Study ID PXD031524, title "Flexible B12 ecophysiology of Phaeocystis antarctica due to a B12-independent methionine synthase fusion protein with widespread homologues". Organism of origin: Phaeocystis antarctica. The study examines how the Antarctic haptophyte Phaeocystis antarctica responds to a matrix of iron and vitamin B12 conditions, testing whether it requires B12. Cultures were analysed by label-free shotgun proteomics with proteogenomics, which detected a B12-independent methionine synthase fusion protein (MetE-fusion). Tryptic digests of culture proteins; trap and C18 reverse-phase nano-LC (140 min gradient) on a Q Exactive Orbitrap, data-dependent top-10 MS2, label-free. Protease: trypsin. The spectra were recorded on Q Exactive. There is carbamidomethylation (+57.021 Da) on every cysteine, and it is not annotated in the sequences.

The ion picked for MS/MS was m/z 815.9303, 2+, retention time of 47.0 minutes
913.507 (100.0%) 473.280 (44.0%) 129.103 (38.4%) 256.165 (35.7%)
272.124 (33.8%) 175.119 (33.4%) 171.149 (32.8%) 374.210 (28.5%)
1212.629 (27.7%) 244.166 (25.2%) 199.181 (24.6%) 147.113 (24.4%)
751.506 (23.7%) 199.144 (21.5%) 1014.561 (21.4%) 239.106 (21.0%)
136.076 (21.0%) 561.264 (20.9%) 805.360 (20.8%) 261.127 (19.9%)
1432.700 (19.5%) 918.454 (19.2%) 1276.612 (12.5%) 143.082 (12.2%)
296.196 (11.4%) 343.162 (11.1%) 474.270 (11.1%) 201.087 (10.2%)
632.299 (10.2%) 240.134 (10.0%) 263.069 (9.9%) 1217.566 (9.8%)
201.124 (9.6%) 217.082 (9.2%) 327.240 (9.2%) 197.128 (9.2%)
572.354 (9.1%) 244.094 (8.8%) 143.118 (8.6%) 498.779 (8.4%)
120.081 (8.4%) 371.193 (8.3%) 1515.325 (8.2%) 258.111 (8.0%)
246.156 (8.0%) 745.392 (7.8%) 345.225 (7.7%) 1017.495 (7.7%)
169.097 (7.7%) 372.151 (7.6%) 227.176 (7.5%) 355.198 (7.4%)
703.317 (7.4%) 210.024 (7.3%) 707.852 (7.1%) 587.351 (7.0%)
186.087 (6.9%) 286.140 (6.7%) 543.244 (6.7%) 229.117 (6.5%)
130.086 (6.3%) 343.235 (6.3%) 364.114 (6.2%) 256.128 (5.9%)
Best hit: VVGVDM[Oxidation]TPTQIEVAR, probability 99%
PTMs: oxidation on M6 | Bond coverage: 10 of 14 | Protein: Arsenite methyltransferase (PANT1444_LOCUS4849, A0A7S0HEK3) | Location: 109-123 | Protein's organism: Phaeocystis antarctica | Stretches of unproven order: D5-M6, P8-Q10
Explained peaks:
175.119 → y1
246.156 → y2
345.225 → y3
474.270 → y4
587.351 → y5
913.507 → y8
1014.561 → y9
1276.612 → y11
1432.700 → y13
199.144 → b2
256.165 → b3
498.779 → y9-H2O++
1212.629 → y11-CH4SO
707.852 → y13-H2O++
171.149 → a2
272.124 → internal GVD
364.114 → internal DM[Oxidation]T
371.193 → internal QIE